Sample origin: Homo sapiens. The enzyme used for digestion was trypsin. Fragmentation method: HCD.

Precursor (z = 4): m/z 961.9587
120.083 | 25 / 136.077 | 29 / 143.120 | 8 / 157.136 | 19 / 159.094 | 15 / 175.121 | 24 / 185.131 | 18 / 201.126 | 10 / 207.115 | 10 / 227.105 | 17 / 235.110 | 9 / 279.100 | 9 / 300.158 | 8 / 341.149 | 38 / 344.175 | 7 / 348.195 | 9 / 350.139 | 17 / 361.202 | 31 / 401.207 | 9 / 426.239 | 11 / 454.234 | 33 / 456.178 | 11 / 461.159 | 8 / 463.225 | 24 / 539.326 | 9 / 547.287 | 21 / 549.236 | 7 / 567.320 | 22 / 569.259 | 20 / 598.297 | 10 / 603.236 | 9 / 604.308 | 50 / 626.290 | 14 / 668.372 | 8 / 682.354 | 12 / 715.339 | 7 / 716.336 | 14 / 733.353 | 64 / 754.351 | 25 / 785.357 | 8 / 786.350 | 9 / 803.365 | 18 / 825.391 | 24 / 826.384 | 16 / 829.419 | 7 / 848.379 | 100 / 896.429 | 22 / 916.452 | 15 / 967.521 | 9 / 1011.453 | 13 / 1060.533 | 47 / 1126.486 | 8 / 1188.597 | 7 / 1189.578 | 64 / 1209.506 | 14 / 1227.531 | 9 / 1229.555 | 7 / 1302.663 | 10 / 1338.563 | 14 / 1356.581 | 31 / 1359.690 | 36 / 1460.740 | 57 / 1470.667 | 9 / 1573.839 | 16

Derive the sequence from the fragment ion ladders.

Taking the precursor at m/z 961.9587 with its charge of 4+, we get a neutral mass of 3843.806 Da.

y ions: C-terminus first, starting mass water plus a proton (19.018):
y1 175.121: +156.103 = R
y2 361.202: +186.081 = W
y3 547.287: +186.085 = W
y4 604.308: +57.021 = G
y5 733.353: +129.045 = E
y6 848.379: +115.026 = D
y8 1060.533: +212.154 = a gap that may be L/I + V (this step gives no order)
y9 1189.578: +129.045 = E
y10 1302.663: +113.085 = L/I
y11 1359.690: +57.027 = G
y12 1460.740: +101.050 = T
y13 1573.839: +113.099 = L/I
End of the y ladder to MH+: 2270.97 = a gap, left open

b series read N-terminus first; origin at a proton (1.007):
b2 185.131: +184.124 = a gap that may be A + L/I (this step gives no order)
b3 348.195: +163.064 = Y
b4 463.225: +115.030 = D
b5 626.290: +163.065 = Y
b6 754.351: +128.061 = Q
b7 825.391: +71.040 = A
b8 896.429: +71.038 = A
b9 1011.453: +115.024 = D
b10 1126.486: +115.033 = D
b11 1227.531: +101.045 = T
b12 1356.581: +129.050 = E

Between the cleavages of b 1356.581 and y 1573.839, by the precursor mass: 915.40 = a gap, left open

These singly charged ions give only part of the sequence: [184.124 Da]YDYQAADDTE[915.40 Da]LTGLE[212.154 Da]DEGWWR. Leu and Ile weigh the same, so both are written L.

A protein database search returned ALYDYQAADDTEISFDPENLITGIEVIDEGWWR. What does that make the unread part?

184.124 Da is AL, whose residues add up to 184.121.
915.40 Da is ISFDPENL, whose residues add up to 915.434.
212.154 Da is VI, whose residues add up to 212.152.
Peptide mass: 3843.779 Da (calculated).

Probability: 99%
Fragment assignments: 120.083 = immonium F, 136.077 = immonium Y, 157.136 = a2, 159.094 = immonium W, 175.121 = y1, 185.131 = b2, 201.126 = internal IS, 207.115 = internal SF-28, 227.105 = internal PE, 235.110 = internal SF, 279.100 = internal YD, 300.158 = internal GIE, 341.149 = internal PEN, 344.175 = y2-17, 348.195 = b3, 350.139 = internal SFD, 361.202 = y2, 401.207 = internal TGIE, 454.234 = internal PENL, 456.178 = internal DPEN, 461.159 = internal DDTE, 463.225 = b4, 547.287 = y3, 567.320 = internal PENLI, 598.297 = a5, 604.308 = y4, 626.290 = b5, 668.372 = internal PENLIT, 715.339 = y5-18, 733.353 = y5, 754.351 = b6, 825.391 = b7, 848.379 = y6, 896.429 = b8, 1011.453 = b9, 1060.533 = y8, 1126.486 = b10, 1188.597 = y20(2+), 1189.578 = y9, 1209.506 = b11-18, 1227.531 = b11, 1302.663 = y10, 1338.563 = b12-18, 1356.581 = b12, 1359.690 = y11, 1460.740 = y12, 1573.839 = y13